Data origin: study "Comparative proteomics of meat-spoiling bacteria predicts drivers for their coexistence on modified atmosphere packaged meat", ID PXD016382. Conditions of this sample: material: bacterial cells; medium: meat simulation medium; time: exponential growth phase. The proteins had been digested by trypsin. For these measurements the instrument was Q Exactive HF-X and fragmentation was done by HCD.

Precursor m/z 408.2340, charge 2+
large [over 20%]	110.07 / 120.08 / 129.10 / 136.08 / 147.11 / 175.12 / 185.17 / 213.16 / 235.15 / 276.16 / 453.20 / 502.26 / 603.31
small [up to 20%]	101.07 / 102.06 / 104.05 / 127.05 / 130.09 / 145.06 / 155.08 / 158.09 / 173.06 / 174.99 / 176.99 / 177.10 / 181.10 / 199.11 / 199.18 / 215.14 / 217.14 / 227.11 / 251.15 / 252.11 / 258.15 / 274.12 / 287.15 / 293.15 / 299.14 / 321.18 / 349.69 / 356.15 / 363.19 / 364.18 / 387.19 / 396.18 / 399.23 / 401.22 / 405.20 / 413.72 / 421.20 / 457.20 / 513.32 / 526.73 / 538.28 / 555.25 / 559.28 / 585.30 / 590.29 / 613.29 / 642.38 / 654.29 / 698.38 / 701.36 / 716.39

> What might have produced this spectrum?
VLTPEEK
Confidence in the match: firm
Alternative assignments: nothing close

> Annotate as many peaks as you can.
147.11: y1+ +K | 276.16: y2+ +E | 405.20: y3+ +E | 502.26: y4+ +P | 603.31: y5+ +T | 716.39: y6+ +L | 213.16: b2+ +VL | 129.10: y1-H2O+ | 130.09: y1-NH3+ | 258.15: y2-H2O+ | 387.19: y3-H2O+ | 585.30: y5-H2O+ | 293.15: y5-H2O++ | 698.38: y6-H2O+ | 349.69: y6-H2O++ | 185.17: a2+ | 399.23: prec-H2O++ | 181.10: internal-TP-H2O | 199.11: internal-TP | 215.14: internal-LT | 227.11: internal-PE | 356.15: internal-PEE | 457.20: internal-TPEE | 102.06: immonium E

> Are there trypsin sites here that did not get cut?
No, none.

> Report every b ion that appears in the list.
b2.

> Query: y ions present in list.
y1, y2, y3, y4, y5 and y6.

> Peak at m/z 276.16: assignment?
m/z 276.16 represents y2+, namely the last 2 residues (EK), charge 1+.